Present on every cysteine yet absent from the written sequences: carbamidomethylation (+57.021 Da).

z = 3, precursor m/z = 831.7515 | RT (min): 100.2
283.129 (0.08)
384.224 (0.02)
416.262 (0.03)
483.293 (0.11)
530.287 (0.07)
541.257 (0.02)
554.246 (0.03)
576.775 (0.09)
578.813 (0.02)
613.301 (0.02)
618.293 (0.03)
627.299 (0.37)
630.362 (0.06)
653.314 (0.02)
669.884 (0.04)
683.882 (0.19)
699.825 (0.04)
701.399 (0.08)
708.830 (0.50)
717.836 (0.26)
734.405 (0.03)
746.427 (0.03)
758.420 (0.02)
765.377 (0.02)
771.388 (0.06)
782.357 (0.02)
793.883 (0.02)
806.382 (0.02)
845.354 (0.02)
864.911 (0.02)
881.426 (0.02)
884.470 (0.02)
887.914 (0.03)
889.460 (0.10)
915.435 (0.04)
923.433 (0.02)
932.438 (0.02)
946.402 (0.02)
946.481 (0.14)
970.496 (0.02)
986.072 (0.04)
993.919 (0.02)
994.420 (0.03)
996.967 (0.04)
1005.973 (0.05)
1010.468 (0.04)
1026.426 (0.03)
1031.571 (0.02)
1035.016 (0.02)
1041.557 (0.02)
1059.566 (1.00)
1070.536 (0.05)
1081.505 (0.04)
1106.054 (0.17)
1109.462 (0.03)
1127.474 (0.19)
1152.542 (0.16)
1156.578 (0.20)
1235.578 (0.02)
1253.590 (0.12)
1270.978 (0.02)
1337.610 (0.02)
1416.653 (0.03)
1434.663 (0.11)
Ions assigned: y2 (283.129), y5 (554.246), y6 (653.314), y7 (782.357), y9 (1026.426), y10 (1127.474), y12 (1337.610), y13 (1434.663), b4 (384.224), b5 (483.293), b6 (630.362), b7 (701.399), b8 (758.420), b9 (889.460), b10 (946.481), b11 (1059.566), y10-H2O (1109.462), y13-H2O (1416.653), b11-H2O (1041.557), a11 (1031.571)
Sequence: ALQAVFAGMGLPPITDEEVEAATY
Chance of being right: 0.99
Chemical formula: C112H173N25O37S
Explained intensity: 41%
Neutral mass: 2492.233 Da
Specificity: one end was not made by the enzyme

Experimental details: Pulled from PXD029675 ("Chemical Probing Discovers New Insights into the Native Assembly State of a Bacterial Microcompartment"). Organism(s): Salmonella enterica subsp. enterica serovar Typhimurium str. LT2. The digesting enzyme was trypsin. Spectra were acquired by CID fragmentation; the instrument was Orbitrap Fusion Lumos.